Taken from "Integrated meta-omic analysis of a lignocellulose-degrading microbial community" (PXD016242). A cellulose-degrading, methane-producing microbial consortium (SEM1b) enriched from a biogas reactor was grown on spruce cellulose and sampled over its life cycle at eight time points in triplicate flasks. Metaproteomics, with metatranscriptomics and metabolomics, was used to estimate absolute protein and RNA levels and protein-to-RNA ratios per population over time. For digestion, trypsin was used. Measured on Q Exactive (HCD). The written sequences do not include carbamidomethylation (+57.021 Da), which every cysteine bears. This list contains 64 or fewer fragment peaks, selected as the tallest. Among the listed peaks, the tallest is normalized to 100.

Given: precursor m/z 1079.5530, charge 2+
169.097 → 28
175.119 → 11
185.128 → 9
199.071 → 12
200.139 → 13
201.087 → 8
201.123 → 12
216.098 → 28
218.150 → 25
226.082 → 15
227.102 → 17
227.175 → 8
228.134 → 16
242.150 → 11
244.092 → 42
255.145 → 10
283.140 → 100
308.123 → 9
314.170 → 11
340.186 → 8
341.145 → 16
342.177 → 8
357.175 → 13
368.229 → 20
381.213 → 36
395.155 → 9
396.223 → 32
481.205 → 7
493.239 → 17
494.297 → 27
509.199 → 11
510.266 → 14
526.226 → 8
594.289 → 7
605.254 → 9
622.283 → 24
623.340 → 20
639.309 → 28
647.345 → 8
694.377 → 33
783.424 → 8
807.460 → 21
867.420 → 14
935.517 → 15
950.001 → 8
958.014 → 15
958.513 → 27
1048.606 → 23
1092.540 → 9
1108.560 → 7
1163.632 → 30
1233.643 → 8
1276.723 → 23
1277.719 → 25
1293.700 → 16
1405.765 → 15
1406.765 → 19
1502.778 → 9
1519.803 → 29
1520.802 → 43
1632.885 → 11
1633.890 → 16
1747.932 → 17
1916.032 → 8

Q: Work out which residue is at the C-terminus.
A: Lysine, i.e. K.

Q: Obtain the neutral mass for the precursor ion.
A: It comes to 2157.091 Da, via (m/z − 1.00728) × 2.

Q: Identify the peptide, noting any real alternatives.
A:
- NEPANLNELDLQLAELYAK - confident

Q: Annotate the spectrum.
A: PA internal 169.097 | LA internal 185.128 | y2-H2O 200.139 | AE internal 201.087 | y2-NH3 201.123 | a2 216.098 | y2 218.150 | b2-H2O 226.082 | EP internal 227.102 | NL internal 228.134 | LQ internal 242.150 | b2 244.092 | PAN internal 283.140 | LAE internal 314.170 | b3 341.145 | NLN internal 342.177 | LNE internal 357.175 | y3 381.213 | b4-NH3 395.155 | PANL internal 396.223 | y4 494.297 | b5-NH3 509.199 | PANLN internal 510.266 | b5 526.226 | b6-NH3 622.283 | y5 623.340 | b6 639.309 | y6 694.377 | y7 807.460 | y8 935.517 | y17^2+ 958.014 | y17^2+ 13C 958.513 | y9 1048.606 | y10 1163.632 | y11 1276.723 | y11 13C 1277.719 | y12 1405.765 | y12 13C 1406.765 | y13-NH3 1502.778 | y13 1519.803 | y13 13C 1520.802 | y14 1632.885 | y14 13C 1633.890

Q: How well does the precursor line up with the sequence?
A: Computed m/z 1079.5550, giving -1.8 ppm error.